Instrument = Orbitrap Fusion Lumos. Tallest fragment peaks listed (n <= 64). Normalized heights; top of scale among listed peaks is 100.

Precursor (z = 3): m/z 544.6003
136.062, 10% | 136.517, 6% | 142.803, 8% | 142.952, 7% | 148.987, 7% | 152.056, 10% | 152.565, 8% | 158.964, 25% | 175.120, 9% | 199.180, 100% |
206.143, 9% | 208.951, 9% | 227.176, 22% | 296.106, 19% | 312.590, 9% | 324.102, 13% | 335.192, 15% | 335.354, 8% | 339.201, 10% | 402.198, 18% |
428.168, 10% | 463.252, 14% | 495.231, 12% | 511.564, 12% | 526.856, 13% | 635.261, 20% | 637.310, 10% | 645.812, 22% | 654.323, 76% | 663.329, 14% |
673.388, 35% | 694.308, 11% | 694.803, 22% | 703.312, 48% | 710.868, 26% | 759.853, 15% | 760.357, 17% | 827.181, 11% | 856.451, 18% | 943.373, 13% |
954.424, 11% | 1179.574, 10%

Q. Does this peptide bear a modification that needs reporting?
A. Yes, it has carbamidomethylation on C3 and phosphorylation on S7.

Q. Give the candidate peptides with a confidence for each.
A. LLC[Carbamidomethyl]YKNS[Phospho]PIQSTK
Match confidence: near certain

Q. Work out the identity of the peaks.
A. 335.192 y3; 463.252 y4; 673.388 y6; 954.424 y8; 703.312 y11^2; 759.853 y12^2; 227.176 b2; 856.451 y8-H3PO4; 654.323 y11-H3PO4^2; 694.308 y11-H2O^2; 694.803 y11-NH3^2; 710.868 y12-H3PO4^2; 199.180 a2; 296.106 internal C[Carbamidomethyl]Y-CO; 324.102 internal C[Carbamidomethyl]Y; 339.201 internal PIQ; 760.357 y12^2+i

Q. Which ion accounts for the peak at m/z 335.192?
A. m/z 335.192 represents y3, namely the last 3 residues (STK), charge 1+.

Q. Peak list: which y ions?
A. y3, y4, y6, y8, y11 and y12.